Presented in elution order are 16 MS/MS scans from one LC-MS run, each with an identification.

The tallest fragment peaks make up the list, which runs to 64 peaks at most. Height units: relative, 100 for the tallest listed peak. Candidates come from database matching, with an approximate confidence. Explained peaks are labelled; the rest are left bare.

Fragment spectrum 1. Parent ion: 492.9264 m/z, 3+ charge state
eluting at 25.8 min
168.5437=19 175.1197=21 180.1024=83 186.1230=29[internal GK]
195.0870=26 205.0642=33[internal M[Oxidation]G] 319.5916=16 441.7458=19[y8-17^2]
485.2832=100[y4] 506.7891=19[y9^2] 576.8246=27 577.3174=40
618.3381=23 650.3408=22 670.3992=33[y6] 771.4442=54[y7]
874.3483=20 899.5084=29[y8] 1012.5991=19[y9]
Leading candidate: IM[Oxidation]GM[Oxidation]LQTGKPVRN
Reliability: probable

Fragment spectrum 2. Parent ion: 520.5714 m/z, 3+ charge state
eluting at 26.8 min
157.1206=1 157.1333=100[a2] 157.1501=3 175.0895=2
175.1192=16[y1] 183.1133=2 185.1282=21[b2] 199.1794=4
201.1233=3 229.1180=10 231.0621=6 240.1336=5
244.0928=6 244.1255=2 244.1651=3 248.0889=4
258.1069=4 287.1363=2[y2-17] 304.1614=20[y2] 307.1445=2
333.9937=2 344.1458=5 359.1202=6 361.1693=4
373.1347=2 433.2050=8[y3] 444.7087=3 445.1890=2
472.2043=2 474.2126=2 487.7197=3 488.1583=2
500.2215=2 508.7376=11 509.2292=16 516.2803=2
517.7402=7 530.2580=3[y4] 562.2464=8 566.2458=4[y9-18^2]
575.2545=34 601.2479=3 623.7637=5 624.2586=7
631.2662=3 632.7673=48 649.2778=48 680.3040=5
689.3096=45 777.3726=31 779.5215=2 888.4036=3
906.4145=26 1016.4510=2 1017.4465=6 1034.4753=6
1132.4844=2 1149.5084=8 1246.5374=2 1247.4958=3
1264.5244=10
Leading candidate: LAPETEQM[Oxidation]NPEER
Reliability: confident
Probable second peptide in the scan: AIIDDQEKSEEER, charge 3, m/z 521.25; its peaks: y4 = 562.2464, y5 = 649.2778, y6 = 777.3726, y7 = 906.4145, y8 = 1034.4753, y9 = 1149.5084, y10 = 1264.5244

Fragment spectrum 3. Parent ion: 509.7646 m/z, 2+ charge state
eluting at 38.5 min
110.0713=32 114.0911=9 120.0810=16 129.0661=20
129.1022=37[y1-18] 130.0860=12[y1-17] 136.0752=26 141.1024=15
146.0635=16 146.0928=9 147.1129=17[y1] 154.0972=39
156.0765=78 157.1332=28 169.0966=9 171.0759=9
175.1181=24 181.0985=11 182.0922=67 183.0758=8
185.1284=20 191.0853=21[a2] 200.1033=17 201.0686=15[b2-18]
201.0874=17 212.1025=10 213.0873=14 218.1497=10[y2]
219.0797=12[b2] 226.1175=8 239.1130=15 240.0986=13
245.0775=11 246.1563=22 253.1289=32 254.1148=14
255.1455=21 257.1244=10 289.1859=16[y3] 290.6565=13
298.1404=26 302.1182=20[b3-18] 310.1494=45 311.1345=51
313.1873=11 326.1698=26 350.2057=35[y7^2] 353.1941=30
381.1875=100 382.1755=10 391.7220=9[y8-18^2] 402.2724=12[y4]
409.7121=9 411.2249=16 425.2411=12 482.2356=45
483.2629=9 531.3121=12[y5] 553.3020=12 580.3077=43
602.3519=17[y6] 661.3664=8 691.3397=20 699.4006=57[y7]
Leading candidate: MSTPAEIAAK
Reliability: confident

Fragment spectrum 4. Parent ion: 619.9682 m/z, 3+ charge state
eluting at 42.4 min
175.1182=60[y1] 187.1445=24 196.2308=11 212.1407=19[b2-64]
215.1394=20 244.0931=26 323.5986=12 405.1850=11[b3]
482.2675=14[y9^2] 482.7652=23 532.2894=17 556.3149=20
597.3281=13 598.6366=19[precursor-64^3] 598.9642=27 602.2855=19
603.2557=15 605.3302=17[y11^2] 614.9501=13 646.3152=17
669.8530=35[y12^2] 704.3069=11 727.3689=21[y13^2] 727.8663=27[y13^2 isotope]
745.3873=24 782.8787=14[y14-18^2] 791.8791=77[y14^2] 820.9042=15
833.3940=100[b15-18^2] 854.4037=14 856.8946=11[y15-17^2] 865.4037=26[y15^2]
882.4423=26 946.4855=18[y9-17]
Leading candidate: KM[Oxidation]EDEFVAAGYGVNRR
Reliability: probable

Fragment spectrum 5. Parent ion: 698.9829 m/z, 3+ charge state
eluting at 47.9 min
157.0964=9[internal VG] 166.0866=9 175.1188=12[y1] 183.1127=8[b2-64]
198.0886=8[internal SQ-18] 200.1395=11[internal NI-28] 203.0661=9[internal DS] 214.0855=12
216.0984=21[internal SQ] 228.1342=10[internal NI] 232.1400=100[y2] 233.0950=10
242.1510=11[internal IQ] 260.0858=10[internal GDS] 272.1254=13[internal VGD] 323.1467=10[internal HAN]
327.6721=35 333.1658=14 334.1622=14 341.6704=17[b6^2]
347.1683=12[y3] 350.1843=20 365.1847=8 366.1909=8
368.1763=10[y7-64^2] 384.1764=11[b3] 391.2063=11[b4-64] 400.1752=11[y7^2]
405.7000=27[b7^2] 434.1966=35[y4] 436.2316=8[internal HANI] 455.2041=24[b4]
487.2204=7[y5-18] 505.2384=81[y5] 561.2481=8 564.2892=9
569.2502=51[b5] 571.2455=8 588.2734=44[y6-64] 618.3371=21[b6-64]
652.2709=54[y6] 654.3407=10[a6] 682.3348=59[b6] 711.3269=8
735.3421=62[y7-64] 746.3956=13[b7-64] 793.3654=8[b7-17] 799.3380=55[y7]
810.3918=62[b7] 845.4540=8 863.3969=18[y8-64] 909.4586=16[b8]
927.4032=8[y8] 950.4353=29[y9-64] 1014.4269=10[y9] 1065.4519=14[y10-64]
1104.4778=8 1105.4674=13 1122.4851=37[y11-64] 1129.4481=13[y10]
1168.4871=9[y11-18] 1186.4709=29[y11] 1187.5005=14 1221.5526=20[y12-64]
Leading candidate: VM[Oxidation]HANIQVGDSQFM[Oxidation]ASDGR
Reliability: confident

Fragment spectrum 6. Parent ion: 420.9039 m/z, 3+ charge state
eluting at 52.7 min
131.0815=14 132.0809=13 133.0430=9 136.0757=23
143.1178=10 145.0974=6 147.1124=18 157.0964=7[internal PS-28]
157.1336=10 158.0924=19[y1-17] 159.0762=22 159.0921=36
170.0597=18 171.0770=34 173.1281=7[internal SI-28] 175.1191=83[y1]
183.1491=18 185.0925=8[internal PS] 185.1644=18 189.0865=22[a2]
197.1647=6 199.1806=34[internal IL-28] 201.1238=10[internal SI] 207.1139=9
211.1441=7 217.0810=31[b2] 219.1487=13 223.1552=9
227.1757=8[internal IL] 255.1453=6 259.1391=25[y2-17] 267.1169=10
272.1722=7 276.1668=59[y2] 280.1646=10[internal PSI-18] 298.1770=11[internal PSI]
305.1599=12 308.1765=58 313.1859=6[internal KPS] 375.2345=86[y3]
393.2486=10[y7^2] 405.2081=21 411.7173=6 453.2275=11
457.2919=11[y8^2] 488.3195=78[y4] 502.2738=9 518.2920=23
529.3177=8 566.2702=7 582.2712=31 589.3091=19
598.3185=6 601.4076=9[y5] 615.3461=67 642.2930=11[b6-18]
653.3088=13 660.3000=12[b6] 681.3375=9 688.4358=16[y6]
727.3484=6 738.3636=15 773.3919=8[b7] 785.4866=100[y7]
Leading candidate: TDMKPSILVTR
Reliability: confident

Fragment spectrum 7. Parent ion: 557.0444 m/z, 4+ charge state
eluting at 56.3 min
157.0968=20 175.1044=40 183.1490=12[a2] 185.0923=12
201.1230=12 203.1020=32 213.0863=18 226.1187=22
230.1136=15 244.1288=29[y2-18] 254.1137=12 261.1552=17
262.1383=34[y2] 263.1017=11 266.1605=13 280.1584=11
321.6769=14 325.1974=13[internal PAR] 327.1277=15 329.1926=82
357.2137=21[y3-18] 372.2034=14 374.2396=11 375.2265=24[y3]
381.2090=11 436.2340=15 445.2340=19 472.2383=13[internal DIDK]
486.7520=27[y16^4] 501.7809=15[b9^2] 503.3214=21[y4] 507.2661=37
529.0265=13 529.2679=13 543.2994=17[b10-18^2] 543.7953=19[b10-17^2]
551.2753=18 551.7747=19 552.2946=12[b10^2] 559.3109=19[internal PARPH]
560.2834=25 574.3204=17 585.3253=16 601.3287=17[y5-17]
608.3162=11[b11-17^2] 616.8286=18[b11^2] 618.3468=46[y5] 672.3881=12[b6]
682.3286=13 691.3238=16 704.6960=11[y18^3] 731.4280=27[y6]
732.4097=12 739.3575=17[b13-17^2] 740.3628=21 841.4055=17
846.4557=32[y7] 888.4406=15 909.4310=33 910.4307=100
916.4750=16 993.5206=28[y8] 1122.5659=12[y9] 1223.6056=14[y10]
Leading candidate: LPARPHTTQTEFDIDKIDK
Reliability: confident

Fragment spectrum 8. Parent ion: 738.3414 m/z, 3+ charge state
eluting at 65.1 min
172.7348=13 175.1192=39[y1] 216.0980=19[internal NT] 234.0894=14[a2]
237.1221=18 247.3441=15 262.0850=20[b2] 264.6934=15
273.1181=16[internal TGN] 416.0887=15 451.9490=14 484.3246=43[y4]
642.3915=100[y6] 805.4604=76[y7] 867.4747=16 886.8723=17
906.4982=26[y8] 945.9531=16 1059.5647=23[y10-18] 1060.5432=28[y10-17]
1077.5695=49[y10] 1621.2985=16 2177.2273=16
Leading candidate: C[Carbamidomethyl]TGNTGC[Carbamidomethyl]GTNLGNTYGTPVIR
Reliability: probable

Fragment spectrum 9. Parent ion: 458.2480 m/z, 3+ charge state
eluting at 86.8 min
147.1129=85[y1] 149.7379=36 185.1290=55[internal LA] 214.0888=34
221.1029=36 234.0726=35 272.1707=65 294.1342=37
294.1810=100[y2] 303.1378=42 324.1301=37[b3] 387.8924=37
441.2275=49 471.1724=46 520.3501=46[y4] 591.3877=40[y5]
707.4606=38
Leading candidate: GEHM[Oxidation]PTLAIIFK
Reliability: confident

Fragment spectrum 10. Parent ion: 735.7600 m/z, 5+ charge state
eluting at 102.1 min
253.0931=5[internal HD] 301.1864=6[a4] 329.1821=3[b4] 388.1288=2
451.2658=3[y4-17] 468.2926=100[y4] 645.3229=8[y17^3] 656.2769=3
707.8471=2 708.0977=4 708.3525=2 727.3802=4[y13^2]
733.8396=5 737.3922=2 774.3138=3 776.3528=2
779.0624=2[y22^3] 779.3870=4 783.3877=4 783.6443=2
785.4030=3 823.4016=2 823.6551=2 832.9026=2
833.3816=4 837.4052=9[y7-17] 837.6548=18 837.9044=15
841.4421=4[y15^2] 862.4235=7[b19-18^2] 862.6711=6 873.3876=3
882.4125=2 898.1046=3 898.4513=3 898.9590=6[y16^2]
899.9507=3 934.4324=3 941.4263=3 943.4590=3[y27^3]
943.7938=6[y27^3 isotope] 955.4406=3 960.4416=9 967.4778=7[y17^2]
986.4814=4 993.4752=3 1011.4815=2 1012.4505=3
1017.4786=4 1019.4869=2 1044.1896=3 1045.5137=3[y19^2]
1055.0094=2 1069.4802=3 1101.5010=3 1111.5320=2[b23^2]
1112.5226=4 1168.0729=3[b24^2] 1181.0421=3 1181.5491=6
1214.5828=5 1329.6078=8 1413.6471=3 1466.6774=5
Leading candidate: ASAVGC[Carbamidomethyl]TSLHDAGIGTSGVHDLDIVNAAMRDDPPVR
Reliability: probable

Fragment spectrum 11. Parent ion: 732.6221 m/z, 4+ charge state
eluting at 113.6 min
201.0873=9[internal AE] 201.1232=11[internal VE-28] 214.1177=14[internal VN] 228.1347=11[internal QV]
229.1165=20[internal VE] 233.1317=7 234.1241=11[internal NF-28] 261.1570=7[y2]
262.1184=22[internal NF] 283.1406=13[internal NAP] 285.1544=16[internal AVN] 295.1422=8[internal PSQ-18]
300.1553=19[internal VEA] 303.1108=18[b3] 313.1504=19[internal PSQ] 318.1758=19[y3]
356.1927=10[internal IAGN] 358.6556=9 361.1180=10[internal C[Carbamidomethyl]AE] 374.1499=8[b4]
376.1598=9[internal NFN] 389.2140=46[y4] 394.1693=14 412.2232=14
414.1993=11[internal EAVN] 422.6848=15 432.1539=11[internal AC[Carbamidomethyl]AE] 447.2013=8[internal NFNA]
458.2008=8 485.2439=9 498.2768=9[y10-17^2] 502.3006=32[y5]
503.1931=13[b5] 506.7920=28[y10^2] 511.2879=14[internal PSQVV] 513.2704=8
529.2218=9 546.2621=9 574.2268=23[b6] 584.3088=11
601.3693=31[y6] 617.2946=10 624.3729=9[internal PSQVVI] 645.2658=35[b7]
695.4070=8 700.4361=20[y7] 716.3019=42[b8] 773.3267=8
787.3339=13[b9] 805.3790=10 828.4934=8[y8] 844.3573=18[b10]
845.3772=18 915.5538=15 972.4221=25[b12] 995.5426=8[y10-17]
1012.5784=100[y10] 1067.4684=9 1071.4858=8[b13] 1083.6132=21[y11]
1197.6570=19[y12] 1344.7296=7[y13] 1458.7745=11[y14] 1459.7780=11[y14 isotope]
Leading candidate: AAC[Carbamidomethyl]AEAAAAGAGVVEAVNFNAPSQVVIAGNK
Reliability: confident

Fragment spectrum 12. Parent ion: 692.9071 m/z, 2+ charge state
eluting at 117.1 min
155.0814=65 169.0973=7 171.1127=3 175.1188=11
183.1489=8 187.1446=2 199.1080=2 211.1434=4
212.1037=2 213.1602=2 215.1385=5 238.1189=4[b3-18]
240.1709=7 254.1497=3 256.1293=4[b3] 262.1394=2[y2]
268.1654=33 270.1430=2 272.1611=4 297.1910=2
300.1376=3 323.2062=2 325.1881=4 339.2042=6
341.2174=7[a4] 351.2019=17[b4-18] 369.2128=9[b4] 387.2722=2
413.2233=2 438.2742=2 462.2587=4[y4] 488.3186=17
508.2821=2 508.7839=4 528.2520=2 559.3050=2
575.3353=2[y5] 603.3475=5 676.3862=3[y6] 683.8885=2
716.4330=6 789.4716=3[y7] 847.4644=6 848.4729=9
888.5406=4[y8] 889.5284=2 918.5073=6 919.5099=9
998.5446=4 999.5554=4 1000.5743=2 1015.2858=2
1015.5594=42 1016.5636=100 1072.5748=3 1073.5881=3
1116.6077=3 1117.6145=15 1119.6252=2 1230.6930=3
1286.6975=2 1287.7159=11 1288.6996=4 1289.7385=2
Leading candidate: GTPLQVLTISIDK
Reliability: probable

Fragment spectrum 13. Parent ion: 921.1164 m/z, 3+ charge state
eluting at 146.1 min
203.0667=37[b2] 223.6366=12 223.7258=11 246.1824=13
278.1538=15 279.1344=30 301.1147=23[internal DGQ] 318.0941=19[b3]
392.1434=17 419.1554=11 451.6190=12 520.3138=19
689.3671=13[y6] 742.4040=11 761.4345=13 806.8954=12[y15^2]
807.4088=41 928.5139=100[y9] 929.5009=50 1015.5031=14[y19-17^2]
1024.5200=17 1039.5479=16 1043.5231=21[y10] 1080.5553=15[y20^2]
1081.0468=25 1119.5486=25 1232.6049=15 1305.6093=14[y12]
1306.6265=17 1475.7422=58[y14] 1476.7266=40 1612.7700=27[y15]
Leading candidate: SDDGQVLATYVHGLFDDPAAC[Carbamidomethyl]GALLR
Reliability: probable

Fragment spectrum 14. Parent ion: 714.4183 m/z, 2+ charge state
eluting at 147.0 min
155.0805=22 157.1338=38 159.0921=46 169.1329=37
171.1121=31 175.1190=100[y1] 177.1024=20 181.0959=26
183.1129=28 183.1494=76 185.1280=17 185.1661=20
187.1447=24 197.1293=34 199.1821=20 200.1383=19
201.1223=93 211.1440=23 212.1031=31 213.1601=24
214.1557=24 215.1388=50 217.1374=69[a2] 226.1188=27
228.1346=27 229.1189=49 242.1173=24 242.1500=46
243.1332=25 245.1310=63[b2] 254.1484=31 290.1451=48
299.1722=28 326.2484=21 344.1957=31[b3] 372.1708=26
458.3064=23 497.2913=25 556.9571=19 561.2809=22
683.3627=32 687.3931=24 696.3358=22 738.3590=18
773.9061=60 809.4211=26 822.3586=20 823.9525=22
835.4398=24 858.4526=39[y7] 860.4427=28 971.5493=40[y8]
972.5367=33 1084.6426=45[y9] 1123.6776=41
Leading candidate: MLVLLNIDEVIR
Reliability: probable

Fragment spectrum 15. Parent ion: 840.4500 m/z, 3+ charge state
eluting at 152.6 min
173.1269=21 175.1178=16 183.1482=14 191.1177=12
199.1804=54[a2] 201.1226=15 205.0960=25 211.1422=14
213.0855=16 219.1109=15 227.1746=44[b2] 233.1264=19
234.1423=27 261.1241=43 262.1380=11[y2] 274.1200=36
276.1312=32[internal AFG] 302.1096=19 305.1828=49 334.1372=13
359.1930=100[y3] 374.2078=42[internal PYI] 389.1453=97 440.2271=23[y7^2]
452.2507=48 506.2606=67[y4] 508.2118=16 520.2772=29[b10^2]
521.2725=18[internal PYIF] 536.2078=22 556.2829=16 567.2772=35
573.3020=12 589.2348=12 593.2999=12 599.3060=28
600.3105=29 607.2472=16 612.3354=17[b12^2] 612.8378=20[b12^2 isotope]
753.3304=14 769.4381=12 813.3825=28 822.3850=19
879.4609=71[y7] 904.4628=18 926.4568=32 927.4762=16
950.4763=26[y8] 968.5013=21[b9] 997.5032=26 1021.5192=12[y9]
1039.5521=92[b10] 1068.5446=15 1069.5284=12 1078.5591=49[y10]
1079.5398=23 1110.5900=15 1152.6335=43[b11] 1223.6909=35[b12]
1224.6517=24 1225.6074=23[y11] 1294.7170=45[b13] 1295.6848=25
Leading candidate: LILSGFHEAALAAFGAAPYIFPDK
Reliability: confident

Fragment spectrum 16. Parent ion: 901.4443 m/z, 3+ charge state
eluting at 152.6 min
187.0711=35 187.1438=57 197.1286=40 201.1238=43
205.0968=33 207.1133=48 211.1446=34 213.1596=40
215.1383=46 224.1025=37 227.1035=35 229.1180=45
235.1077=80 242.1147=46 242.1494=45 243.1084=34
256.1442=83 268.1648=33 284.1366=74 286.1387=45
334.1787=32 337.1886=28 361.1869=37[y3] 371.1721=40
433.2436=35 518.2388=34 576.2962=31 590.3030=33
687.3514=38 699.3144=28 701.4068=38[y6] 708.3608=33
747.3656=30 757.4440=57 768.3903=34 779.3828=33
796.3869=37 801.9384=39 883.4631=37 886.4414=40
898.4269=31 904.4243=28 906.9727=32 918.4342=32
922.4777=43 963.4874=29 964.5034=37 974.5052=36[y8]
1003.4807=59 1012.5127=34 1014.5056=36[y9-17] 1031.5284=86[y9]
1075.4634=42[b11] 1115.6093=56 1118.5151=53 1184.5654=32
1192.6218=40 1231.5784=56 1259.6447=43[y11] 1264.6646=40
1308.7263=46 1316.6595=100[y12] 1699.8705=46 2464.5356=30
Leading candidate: C[Carbamidomethyl]ANIQSSGADAVVLGDLGC[Carbamidomethyl]ILNIEGR
Reliability: probable

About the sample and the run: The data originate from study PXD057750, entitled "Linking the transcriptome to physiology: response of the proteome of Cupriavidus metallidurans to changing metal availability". Sampled organism(s): Cupriavidus metallidurans CH34. Experimental condition: medium: Tris-buffered mineral salt medium with sodium gluconate. Proteolytic enzyme: trypsin. Tandem mass spectra were obtained on Orbitrap Exploris 480 by means of HCD fragmentation.